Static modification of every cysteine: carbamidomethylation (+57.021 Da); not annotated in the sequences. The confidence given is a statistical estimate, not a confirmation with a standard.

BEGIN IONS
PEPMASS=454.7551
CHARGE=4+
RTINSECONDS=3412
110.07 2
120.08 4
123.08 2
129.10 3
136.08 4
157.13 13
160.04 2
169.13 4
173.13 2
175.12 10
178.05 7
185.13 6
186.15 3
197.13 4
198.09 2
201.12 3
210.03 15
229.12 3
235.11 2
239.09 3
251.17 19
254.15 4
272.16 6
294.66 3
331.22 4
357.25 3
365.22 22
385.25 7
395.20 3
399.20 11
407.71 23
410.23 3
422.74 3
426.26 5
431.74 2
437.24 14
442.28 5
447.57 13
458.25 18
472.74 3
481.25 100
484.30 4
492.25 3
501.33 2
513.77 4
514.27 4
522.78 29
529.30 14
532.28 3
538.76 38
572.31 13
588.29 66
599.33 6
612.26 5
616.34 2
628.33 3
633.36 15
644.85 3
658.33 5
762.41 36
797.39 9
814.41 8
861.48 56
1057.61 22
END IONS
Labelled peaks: 175.12: y1, 633.36: y5, 762.41: y6, 861.48: y7, 1057.61: y9, 529.30: y9++, 201.12: b2, 272.16: b3, 385.25: b4, 616.34: y5-NH3, 422.74: y7-NH3++, 254.15: b3-H2O, 173.13: a2, 357.25: a4
Candidate peptides: {"LSALIM[Oxidation]NPVVESDKKR": "confident, 99%"}
Formula: C78H138N22O25S | Theoretical neutral mass: 1814.9924 Da | Precursor error: -0.6 ppm | Matched intensity: 26% | Bond coverage: 8 of 15 | Protein match: ATP synthase delta chain, chloroplastic (ATPD, Q42687) | Residues: 76-91 | Species: Chlamydomonas reinhardtii | Observed mass: 1814.991 Da

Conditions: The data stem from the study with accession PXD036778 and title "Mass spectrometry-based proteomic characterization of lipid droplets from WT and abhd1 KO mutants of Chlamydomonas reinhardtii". The analysed material came from Chlamydomonas reinhardtii. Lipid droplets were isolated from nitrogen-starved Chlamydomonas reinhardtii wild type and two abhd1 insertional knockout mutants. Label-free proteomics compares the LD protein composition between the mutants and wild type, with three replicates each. Lipid droplets isolated by sucrose gradient flotation from French-press lysed N-starved cells, detergent and salt washed, trypsin digested, nanoLC-MS/MS on Q Exactive HF, label-free. Recorded for this sample: material: isolated lipid droplets; treatment: nitrogen starvation; genotype: wild type. Proteolysis was carried out with trypsin. The instrument used was Q Exactive HF.